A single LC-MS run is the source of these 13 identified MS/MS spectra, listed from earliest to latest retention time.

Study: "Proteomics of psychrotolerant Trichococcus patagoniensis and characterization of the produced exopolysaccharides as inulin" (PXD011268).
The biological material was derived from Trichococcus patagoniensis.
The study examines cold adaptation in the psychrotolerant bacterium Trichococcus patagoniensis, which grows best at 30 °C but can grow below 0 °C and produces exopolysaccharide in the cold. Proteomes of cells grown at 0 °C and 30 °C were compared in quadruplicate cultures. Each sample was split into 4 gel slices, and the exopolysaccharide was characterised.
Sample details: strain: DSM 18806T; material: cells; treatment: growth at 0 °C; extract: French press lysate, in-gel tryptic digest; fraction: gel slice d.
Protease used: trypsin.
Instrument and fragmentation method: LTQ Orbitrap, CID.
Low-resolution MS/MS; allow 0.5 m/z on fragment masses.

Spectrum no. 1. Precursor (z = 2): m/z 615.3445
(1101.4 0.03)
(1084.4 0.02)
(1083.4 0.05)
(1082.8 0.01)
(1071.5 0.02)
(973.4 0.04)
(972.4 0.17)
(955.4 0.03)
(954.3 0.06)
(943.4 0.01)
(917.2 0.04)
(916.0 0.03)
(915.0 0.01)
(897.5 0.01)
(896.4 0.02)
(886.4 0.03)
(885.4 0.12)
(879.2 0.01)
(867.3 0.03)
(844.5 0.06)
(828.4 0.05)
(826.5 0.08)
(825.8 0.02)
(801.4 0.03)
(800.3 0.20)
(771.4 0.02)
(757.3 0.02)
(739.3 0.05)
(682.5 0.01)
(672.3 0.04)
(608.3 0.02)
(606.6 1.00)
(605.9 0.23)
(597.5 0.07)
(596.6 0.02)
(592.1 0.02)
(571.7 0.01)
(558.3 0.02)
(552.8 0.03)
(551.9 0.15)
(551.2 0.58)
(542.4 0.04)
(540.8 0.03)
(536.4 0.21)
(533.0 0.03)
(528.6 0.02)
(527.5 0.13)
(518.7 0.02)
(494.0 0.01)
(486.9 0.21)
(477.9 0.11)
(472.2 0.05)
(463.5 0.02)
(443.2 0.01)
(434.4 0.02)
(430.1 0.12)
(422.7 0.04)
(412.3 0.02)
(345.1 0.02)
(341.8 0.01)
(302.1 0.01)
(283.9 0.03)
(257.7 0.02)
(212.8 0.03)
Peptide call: SAVSGGGRKPWK, probability 0.99
Assignments: 430.1 -> y3 | 477.9 -> y9-H2O++ | 486.9 -> y9++ | 536.4 -> y10++ | 558.3 -> y4 | 606.6 -> parent-H2O++ | 672.3 -> b8 | 800.3 -> b9 | 801.4 -> b9 isotope | 828.4 -> y7 | 885.4 -> y8 | 886.4 -> y8 isotope | 954.3 -> y9-H2O | 972.4 -> y9 | 973.4 -> y9 isotope | 1071.5 -> y10 | 1083.4 -> b11 | 1084.4 -> b11 isotope

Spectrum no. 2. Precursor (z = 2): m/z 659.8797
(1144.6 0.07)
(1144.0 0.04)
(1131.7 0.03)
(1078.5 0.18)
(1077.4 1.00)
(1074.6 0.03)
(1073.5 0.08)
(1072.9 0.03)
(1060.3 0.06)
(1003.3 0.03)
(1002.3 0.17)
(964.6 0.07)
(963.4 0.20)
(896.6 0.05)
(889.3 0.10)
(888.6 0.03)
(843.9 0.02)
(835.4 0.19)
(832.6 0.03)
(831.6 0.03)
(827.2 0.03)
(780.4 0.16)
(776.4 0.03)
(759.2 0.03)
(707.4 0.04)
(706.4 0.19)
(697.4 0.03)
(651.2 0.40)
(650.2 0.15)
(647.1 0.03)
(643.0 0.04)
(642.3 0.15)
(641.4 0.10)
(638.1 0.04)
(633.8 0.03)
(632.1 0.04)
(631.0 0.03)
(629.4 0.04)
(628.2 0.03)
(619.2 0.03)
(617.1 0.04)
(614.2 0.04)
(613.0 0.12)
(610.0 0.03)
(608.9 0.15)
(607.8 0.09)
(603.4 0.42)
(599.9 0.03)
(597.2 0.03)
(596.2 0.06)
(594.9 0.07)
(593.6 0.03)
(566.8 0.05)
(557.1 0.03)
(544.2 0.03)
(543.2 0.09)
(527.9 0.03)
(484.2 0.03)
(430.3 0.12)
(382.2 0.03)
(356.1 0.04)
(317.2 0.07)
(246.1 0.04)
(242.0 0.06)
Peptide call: LKNQEYILAAR, probability 0.99
Assignments: 242.0 -> b2 | 246.1 -> y2 | 317.2 -> y3 | 356.1 -> b3 | 430.3 -> y4 | 484.2 -> b4 | 543.2 -> y5 | 544.2 -> y5 isotope | 596.2 -> b5-NH3 | 597.2 -> b5-NH3 isotope | 603.4 -> y10++ | 613.0 -> b5 | 614.2 -> b5 isotope | 651.2 -> parent-H2O++ | 706.4 -> y6 | 707.4 -> y6 isotope | 759.2 -> b6-NH3 | 776.4 -> b6 | 835.4 -> y7 | 889.3 -> b7 | 963.4 -> y8 | 1002.3 -> b8 | 1003.3 -> b8 isotope | 1073.5 -> b9 | 1074.6 -> b9 isotope | 1077.4 -> y9 | 1078.5 -> y9 isotope | 1144.6 -> b10

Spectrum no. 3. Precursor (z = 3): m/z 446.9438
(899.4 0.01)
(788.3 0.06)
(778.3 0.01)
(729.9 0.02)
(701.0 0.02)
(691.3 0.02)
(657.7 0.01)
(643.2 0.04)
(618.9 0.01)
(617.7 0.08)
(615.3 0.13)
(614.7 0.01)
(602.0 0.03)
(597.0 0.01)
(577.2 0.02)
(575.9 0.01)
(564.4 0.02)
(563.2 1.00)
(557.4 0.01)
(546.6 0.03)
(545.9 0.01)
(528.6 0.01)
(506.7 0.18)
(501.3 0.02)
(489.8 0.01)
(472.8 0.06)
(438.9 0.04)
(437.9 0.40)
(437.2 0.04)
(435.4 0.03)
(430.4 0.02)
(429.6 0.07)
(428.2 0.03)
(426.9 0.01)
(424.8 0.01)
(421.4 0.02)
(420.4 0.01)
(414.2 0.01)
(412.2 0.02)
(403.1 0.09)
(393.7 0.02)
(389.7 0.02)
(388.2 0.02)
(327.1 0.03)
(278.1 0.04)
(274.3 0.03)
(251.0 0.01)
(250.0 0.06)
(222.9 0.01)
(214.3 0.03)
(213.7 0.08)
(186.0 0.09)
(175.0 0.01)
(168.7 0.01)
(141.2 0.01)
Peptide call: NVILIKGNVPGSK, probability 0.99
Assignments: 186.0 -> a2 | 327.1 -> b3 | 388.2 -> y4 | 393.7 -> y8++ | 403.1 -> y12-H2O+++ | 506.7 -> y10++ | 563.2 -> y11++

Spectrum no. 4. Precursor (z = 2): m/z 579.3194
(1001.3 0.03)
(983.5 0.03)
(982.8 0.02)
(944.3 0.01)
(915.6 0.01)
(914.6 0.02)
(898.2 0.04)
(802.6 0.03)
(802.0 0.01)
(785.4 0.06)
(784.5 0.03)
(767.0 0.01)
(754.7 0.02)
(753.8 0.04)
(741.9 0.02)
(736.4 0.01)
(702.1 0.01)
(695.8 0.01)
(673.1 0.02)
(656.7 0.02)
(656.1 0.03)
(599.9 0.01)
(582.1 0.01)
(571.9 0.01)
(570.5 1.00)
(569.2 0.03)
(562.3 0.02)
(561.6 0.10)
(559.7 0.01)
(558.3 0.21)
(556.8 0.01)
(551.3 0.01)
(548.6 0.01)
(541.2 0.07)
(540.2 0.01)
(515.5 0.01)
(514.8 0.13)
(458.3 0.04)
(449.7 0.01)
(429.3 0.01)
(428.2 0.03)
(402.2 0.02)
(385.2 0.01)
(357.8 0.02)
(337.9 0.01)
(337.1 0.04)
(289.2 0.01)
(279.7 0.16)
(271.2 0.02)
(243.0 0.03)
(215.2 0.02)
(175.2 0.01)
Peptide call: ELLEDIRNR, probability 0.99
Assignments: 243.0 -> b2 | 279.7 -> y4++ | 337.1 -> y5++ | 428.2 -> y3-NH3 | 429.3 -> y3-NH3 isotope | 458.3 -> y7++ | 514.8 -> y8++ | 541.2 -> y4-NH3 | 558.3 -> y4 | 570.5 -> parent-H2O++ | 784.5 -> y6-H2O | 785.4 -> y6-NH3 | 983.5 -> b8

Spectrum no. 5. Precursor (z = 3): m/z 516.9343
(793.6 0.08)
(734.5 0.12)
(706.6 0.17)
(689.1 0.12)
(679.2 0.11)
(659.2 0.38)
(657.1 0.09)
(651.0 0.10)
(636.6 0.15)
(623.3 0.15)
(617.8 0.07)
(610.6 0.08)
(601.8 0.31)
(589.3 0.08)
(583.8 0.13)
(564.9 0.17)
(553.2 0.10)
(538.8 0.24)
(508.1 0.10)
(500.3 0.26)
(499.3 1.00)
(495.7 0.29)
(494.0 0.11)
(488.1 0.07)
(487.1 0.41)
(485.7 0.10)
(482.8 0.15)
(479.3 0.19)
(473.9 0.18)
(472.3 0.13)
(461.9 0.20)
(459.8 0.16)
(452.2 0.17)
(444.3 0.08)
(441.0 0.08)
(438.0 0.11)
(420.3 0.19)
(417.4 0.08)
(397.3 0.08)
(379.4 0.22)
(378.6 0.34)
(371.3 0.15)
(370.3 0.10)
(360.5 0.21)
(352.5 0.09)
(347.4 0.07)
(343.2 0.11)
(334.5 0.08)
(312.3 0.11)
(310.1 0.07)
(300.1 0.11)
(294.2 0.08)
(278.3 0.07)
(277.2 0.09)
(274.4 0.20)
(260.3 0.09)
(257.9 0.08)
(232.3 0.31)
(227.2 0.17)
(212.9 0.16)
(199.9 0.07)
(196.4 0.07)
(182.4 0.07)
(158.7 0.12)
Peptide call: HVDKIYFAEVDGR, probability 0.98
Assignments: 232.3 -> y2 | 347.4 -> y3 | 378.6 -> b6++ | 397.3 -> y7++ | 601.8 -> b10++ | 657.1 -> y11++ | 659.2 -> b11++ | 706.6 -> y12++ | 793.6 -> y7

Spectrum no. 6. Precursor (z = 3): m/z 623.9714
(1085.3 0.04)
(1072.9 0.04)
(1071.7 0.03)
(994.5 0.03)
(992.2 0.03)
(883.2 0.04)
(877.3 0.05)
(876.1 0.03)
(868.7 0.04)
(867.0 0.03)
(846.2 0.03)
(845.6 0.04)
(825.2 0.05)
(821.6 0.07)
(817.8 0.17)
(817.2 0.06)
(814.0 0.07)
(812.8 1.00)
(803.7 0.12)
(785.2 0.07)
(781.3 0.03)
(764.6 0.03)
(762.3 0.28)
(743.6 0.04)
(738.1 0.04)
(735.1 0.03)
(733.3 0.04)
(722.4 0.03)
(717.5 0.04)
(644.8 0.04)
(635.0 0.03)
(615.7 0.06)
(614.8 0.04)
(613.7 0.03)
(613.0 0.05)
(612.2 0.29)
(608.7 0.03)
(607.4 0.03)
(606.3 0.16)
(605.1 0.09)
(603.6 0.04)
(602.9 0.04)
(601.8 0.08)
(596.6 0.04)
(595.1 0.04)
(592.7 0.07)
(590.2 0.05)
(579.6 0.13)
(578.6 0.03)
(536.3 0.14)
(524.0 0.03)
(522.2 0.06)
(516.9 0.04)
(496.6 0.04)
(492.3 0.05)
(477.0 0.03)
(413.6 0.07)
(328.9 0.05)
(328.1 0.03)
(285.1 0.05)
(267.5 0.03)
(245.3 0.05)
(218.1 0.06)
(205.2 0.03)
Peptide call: NMTGSDFAEITKTTPEK, probability 0.90
Assignments: 218.1 -> a2 | 524.0 -> y9++ | 536.3 -> y15-H2O+++ | 606.3 -> b6 | 607.4 -> b6 isotope | 762.3 -> y14++ | 812.8 -> y15++

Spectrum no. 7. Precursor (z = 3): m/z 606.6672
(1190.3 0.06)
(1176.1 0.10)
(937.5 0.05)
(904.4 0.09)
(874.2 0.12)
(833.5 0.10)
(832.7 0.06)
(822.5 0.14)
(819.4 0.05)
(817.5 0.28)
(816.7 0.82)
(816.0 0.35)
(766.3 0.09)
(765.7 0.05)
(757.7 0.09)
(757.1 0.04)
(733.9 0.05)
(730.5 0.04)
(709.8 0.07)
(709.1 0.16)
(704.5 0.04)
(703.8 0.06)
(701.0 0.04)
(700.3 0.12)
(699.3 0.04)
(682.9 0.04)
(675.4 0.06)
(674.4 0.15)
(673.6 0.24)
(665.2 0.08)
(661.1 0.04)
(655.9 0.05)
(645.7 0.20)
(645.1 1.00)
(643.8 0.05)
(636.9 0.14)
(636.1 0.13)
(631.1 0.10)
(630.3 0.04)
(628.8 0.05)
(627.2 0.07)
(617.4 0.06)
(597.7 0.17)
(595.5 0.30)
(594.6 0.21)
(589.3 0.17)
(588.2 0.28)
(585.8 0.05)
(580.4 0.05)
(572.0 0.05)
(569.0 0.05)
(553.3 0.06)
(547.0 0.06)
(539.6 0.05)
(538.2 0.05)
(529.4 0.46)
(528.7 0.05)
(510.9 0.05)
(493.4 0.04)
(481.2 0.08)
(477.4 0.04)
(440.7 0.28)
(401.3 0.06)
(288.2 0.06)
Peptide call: KLLDYAEAGDNVGALLR, probability 0.99
Assignments: 288.2 -> y2 | 401.3 -> y3 | 481.2 -> b9++ | 493.4 -> y10++ | 529.4 -> y5 | 595.5 -> b11++ | 645.1 -> b12++ | 673.6 -> b13++ | 700.3 -> b14-H2O++ | 704.5 -> b6 | 766.3 -> b15++ | 822.5 -> b16++ | 833.5 -> b7 | 904.4 -> b8

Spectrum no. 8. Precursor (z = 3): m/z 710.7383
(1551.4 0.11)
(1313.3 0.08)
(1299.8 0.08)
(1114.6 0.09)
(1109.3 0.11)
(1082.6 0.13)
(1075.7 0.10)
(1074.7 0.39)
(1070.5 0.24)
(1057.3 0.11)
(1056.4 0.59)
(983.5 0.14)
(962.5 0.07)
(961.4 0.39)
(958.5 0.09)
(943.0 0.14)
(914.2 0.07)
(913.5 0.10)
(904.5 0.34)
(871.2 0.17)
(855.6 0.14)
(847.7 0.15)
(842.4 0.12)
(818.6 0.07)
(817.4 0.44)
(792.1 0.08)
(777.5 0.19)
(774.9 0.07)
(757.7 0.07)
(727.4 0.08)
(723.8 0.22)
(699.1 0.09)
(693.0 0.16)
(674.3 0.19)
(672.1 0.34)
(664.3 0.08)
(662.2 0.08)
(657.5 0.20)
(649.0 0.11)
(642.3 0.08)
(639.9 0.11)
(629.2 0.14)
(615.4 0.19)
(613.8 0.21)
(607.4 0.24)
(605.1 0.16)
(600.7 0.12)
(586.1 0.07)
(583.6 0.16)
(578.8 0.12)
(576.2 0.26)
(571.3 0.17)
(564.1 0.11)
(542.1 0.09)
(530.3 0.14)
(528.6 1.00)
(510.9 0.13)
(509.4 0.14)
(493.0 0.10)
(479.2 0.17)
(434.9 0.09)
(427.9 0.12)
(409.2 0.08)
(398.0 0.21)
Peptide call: VPAFDKVEAVIGSPALFLEK, probability 0.90
Assignments: 409.2 -> y7++ | 479.2 -> b9++ | 528.6 -> b10++ | 530.3 -> b5 | 576.2 -> b11-H2O++ | 613.8 -> b12++ or y12-H2O++ | 657.5 -> b13++ | 817.4 -> y7 | 904.5 -> y8 | 958.5 -> y18-H2O++ | 961.4 -> y9 | 962.5 -> y9 isotope | 983.5 -> b19-H2O++ | 1056.4 -> b10 | 1057.3 -> b10 isotope | 1074.7 -> y10 | 1075.7 -> y10 isotope

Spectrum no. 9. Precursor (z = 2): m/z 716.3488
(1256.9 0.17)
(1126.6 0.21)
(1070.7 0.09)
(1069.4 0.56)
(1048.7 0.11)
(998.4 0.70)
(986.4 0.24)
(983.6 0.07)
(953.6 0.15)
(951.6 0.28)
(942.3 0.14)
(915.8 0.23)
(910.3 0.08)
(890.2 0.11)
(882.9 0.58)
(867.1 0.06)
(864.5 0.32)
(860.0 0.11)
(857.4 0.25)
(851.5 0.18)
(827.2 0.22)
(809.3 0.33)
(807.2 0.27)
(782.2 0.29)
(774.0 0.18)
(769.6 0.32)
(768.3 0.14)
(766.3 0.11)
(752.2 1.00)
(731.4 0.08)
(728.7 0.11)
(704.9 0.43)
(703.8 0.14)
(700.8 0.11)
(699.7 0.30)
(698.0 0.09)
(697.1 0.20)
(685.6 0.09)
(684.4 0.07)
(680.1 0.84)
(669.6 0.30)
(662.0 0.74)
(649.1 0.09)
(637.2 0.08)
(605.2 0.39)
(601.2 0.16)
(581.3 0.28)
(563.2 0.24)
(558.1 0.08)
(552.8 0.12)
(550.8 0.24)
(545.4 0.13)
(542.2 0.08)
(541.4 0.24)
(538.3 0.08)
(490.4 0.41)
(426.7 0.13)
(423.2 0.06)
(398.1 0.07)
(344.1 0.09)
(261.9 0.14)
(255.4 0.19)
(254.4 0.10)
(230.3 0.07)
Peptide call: TGFGAFVFDEWR, probability 0.90
Assignments: 344.1 -> y2-NH3 | 490.4 -> y3 | 563.2 -> b6-H2O | 581.3 -> b6 | 605.2 -> y4 | 637.2 -> y10++ | 680.1 -> b7 | 752.2 -> y5 | 809.3 -> b8-H2O | 827.2 -> b8 | 851.5 -> y6 | 942.3 -> b9 | 998.4 -> y7 | 1069.4 -> y8 | 1126.6 -> y9

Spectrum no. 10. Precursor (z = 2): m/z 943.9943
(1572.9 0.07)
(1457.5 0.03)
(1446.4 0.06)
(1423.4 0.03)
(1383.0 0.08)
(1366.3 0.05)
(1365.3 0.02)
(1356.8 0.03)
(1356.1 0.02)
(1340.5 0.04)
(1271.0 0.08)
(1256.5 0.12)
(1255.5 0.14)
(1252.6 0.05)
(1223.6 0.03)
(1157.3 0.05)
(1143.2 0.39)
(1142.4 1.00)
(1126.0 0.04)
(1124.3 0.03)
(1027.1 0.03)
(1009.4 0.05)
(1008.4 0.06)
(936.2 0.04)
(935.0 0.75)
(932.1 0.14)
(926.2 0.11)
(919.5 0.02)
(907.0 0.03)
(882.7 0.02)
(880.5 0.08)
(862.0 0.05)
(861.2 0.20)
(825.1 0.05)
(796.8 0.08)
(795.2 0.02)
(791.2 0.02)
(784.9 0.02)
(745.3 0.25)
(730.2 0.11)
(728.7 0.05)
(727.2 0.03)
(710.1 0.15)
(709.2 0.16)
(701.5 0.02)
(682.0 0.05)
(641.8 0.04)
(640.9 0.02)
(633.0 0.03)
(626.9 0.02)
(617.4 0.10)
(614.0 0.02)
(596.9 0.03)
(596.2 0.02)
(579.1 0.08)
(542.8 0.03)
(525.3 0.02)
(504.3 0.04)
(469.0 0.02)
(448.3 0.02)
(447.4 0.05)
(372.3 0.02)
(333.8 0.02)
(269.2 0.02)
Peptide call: QWDTTLPLAMIIGNEGK, probability 0.99
Assignments: 504.3 -> y5 | 614.0 -> b5-H2O | 617.4 -> y6 | 727.2 -> b6-H2O | 730.2 -> y7 | 745.3 -> b6 | 825.1 -> b7-NH3 | 861.2 -> y8 | 862.0 -> y8 isotope | 932.1 -> y9 | 935.0 -> parent-H2O++ | 1008.4 -> b9-H2O | 1124.3 -> y11-H2O | 1142.4 -> y11 | 1143.2 -> y11 isotope | 1157.3 -> b10 | 1252.6 -> b11-H2O | 1255.5 -> y12 | 1256.5 -> y12 isotope | 1423.4 -> b13-NH3 | 1457.5 -> y14

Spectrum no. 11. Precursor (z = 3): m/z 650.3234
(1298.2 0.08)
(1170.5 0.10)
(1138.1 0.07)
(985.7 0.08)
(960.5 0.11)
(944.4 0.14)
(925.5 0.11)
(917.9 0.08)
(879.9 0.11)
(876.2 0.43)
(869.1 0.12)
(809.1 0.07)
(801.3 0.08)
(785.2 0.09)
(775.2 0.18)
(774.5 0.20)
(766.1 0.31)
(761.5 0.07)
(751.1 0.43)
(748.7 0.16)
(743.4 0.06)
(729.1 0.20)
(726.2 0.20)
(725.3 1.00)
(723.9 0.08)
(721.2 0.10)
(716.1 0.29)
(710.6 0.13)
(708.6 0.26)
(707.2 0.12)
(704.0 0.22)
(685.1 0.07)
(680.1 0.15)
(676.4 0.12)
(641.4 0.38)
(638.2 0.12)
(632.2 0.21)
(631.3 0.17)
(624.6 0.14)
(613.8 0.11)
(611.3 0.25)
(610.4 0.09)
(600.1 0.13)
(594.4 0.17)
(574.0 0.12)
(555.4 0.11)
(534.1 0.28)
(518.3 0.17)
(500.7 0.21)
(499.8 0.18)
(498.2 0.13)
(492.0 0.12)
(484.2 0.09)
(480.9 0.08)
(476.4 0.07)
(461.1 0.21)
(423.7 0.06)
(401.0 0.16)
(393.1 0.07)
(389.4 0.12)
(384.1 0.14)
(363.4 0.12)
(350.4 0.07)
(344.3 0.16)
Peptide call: GDEVVFNDIIDTLENQK, probability 0.99
Assignments: 401.0 -> b4 | 480.9 -> y8++ | 518.3 -> y4 | 631.3 -> y5 | 725.3 -> y12++ | 743.4 -> b7-H2O | 761.5 -> b7 | 766.1 -> y13-H2O++ | 775.2 -> y13++ | 876.2 -> b8 | 960.5 -> y8

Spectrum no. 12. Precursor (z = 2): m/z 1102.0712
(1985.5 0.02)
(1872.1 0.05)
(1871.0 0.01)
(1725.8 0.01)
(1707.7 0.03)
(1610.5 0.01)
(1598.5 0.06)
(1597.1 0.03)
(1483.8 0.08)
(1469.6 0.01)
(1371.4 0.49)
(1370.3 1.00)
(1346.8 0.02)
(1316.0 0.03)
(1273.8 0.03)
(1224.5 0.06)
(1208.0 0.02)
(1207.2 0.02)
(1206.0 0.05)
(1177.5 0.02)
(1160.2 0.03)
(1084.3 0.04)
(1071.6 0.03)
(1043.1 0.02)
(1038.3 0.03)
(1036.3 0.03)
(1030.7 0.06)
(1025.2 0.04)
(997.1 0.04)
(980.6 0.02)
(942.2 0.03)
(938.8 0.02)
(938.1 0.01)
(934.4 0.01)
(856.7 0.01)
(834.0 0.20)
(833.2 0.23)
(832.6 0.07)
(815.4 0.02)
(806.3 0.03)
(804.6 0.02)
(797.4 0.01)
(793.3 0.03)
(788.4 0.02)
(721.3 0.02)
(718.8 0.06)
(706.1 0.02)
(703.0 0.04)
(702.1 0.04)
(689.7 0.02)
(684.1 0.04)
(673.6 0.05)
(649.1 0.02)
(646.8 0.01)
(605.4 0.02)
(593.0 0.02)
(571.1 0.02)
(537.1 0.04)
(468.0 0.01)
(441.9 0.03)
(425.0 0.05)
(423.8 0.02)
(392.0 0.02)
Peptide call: AAADYLDIPLYQYLGGFNAK, probability 0.99
Assignments: 593.0 -> y6 | 702.1 -> b7-H2O | 706.1 -> y7 | 833.2 -> b8 | 997.1 -> y9 | 1025.2 -> b10-H2O | 1030.7 -> y18++ | 1043.1 -> b10 | 1160.2 -> y10 | 1370.3 -> y12 | 1371.4 -> y12 isotope | 1483.8 -> y13 | 1598.5 -> y14 | 1610.5 -> b14 | 1707.7 -> b16-NH3

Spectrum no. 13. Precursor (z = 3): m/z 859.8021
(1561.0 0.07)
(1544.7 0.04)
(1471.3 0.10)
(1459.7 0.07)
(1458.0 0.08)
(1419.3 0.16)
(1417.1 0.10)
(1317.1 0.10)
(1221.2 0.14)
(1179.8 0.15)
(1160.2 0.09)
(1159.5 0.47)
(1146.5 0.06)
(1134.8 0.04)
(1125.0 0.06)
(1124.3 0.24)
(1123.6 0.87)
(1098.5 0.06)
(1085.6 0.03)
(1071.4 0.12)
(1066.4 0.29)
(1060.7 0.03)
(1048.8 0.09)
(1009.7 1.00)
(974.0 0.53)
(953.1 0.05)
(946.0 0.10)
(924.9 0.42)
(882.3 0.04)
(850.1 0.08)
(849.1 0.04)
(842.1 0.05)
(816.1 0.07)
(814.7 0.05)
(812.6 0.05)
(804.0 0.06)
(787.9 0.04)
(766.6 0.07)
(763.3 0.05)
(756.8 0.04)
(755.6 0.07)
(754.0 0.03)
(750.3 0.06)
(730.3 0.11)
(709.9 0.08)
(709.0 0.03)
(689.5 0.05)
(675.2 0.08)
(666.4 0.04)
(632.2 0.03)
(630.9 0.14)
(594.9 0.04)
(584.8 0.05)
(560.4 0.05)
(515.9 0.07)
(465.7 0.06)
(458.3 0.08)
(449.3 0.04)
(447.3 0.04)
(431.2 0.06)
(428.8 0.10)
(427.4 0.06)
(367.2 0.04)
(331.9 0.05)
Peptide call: M[Oxidation]LADLAVTDAAAFTAVAEQAKAALAK, probability 0.90
Assignments: 447.3 -> b4 | 560.4 -> b5 | 709.9 -> y14++ | 730.3 -> b7 | 924.9 -> y19++ | 974.0 -> y20++ | 1009.7 -> y21++ | 1066.4 -> y22++ | 1123.6 -> y23++ | 1159.5 -> b12 | 1561.0 -> y16